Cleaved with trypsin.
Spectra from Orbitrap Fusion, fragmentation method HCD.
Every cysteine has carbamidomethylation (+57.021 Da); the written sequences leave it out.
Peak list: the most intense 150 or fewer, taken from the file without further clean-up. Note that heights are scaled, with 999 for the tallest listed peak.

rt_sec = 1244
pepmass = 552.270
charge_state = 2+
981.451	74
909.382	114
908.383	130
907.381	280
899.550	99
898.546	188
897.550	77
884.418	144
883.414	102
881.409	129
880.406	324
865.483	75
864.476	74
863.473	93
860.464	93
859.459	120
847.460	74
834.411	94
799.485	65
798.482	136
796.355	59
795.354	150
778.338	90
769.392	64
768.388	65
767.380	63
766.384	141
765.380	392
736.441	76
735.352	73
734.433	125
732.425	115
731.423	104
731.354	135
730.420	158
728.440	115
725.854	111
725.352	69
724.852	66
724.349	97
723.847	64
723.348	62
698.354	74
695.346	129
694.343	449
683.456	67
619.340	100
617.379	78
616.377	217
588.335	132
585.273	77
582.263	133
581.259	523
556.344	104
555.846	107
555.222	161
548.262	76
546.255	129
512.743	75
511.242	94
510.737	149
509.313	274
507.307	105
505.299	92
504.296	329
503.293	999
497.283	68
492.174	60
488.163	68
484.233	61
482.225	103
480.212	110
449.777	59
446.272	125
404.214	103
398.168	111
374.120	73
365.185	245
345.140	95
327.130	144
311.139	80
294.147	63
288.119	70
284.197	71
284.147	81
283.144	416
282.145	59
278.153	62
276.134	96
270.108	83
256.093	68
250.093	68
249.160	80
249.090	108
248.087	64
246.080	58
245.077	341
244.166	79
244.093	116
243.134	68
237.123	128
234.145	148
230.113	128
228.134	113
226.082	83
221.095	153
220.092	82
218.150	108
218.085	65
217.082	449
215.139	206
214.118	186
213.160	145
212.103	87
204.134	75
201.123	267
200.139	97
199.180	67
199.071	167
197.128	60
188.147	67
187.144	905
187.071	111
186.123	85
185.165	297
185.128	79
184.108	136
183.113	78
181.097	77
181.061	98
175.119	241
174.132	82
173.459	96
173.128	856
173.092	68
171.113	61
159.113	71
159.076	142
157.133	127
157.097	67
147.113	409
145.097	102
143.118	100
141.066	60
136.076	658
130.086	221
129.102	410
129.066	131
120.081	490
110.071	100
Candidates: {"DEENIGGTLR": "strong"}
Modifications: none
Chemical formula: C44H74N14O19
Monoisotopic mass: 1102.5255 Da
Share of listed intensity explained: 16%
Bonds covered: 6 of 9
Observed mass: 1102.525 Da
Peak annotations: 175.119: y1 +R | 446.272: y4 +GTL | 503.293: y5 +G | 616.377: y6 +I | 730.420: y7 +N | 859.459: y8 +E | 245.077: b2 +DE | 374.120: b3 +E | 488.163: b4 +N | 217.082: a2 | 218.085: a2 M+1 | 246.080: b2 M+1 | 504.296: y5 M+1 | 505.299: y5 M+2 | 617.379: y6 M+1 | 731.423: y7 M+1 | 860.464: y8 M+1